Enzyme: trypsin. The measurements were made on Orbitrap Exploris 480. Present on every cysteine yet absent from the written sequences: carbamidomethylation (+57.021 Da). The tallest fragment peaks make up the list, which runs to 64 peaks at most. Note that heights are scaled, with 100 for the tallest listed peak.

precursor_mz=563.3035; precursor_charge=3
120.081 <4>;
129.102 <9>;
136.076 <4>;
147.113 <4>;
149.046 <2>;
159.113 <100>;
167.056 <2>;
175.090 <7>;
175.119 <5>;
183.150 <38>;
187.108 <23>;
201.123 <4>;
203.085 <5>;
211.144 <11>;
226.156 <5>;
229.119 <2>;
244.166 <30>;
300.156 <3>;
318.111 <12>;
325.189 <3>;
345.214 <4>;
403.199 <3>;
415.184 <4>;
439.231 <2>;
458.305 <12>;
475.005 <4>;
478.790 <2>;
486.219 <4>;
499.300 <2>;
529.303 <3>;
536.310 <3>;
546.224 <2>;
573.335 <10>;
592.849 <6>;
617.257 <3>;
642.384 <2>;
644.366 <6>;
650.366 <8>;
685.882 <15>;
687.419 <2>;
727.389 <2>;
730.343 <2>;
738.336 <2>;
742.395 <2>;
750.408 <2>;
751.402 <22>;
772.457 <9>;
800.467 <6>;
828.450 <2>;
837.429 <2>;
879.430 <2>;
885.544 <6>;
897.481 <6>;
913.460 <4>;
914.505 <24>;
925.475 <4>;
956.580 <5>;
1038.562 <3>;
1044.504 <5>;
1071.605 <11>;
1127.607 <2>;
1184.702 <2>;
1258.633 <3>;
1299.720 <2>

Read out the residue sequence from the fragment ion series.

The uncharged mass of the precursor at m/z 563.3035 (3+) is 1686.889 Da.

The y series is read from the C-terminus and starts from water plus a proton (19.018):
y1 147.113: +128.095 = K
y2 244.166: +97.053 = P
y3 345.214: +101.048 = T
y4 458.305: +113.091 = L/I
y(n) 644.366: +186.061 = perhaps W, or A + D, or E + G (order unknown)
y(n) 772.457: +128.091 = K
y(n) 885.544: +113.087 = L/I
y(n) 956.580: +71.036 = A
y(n) 1071.605: +115.025 = D
y(n) 1184.702: +113.097 = L/I
y(n) 1299.720: +115.018 = D
How far from the last y ion to MH+? 388.18 = an open gap

These steps get as far as (388.18 Da)DLDALK(186.061 Da)LTPK, leaving the gaps open. L stands for leucine or isoleucine, which have the same mass.

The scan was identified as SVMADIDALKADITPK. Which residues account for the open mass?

388.18: SVMA, 388.178 by calculation
186.061: AD, 186.064 by calculation
Its calculated mass is 1686.886 Da, and the precursor gives 1686.889.

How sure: very high
What each peak is: 147.11 y1; 244.17 y2; 345.21 y3; 458.31 y4; 644.37 y6; 772.46 y7; 885.54 y8; 956.58 y9; 478.79 y9(2+); 1071.61 y10; 536.31 y10(2+); 1184.70 y11; 592.85 y11(2+); 1299.72 y12; 650.37 y12(2+); 685.88 y13(2+); 751.40 y14(2+); 187.11 b2; 129.10 y1-H2O; 226.16 y2-H2O; 742.40 y14-H2O(2+); 159.11 a2; 175.09 MA-CO internal; 201.12 DI-CO internal; 203.09 MA internal; 229.12 DI internal; 300.16 ADI internal; 318.11 MAD internal; 415.18 ADID internal